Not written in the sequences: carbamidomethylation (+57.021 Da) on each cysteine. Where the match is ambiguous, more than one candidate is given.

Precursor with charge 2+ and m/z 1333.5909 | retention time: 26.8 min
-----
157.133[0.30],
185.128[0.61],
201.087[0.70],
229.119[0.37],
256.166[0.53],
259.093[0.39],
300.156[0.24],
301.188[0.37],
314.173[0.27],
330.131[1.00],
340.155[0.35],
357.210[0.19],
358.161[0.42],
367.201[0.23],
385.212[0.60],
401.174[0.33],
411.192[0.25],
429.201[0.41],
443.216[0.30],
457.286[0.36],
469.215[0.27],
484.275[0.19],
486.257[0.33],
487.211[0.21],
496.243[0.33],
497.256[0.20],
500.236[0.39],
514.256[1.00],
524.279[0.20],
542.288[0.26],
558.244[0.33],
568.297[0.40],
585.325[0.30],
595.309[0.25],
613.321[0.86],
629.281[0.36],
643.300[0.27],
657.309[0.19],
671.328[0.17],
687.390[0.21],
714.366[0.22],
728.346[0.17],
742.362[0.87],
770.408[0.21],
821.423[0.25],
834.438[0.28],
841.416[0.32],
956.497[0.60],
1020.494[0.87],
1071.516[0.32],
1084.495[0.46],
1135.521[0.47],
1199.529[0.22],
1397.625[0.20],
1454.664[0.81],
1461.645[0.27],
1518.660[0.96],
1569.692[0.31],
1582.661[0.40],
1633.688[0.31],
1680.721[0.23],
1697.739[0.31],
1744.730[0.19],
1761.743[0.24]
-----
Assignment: ALAEEVEVQDGPNDDGEM[+15.9949]FM[+15.9949]RPGK (confidence 0.99)
Modifications: oxidation on M18 and oxidation on M20; Theoretical neutral mass: 2665.1636 Da; Error: +1.4 ppm; Backbone bonds with an ion: 12 of 23; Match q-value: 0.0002; Protein: Cytochrome c1, heme protein, mitochondrial (Cyc1, Q9D0M3); Position in protein: 147-170; Precursor neutral mass: 2665.167 Da; Order taken from the database: A1-L2, Q9-D10, G11-D14, G16-M20, P22-K24
Assignments:
m/z 301.188: y3
m/z 457.286: y4
m/z 1199.529: y10
m/z 185.128: b2
m/z 256.166: b3
m/z 385.212: b4
m/z 514.256: b5
m/z 613.321: b6
m/z 742.362: b7
m/z 841.416: b8
m/z 1084.495: b10
m/z 1582.661: b15
m/z 687.390: y6-CH4SO
m/z 1020.494: y9-CH4SO
m/z 1135.521: y10-CH4SO
m/z 1461.645: y13-CH4SO
m/z 1518.660: y14-CH4SO
m/z 1633.688: y15-CH4SO
m/z 1761.743: y16-CH4SO
m/z 367.201: b4-H2O
m/z 496.243: b5-H2O
m/z 595.309: b6-H2O
m/z 157.133: a2
m/z 486.257: a5
m/z 585.325: a6
m/z 714.366: a7
m/z 314.173: int. LAE
m/z 330.131: int. AEE
m/z 358.161: int. EEV
m/z 429.201: int. AEEV
m/z 443.216: int. LAEE

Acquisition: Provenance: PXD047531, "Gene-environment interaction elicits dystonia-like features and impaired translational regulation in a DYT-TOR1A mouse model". The sample originates from Mus musculus. Sample details: material: cerebral cortex; treatment: naive (no nerve injury); fraction: 5. Enzyme: trypsin. The fragmentation method was HCD, and the measurements were made on Orbitrap Fusion.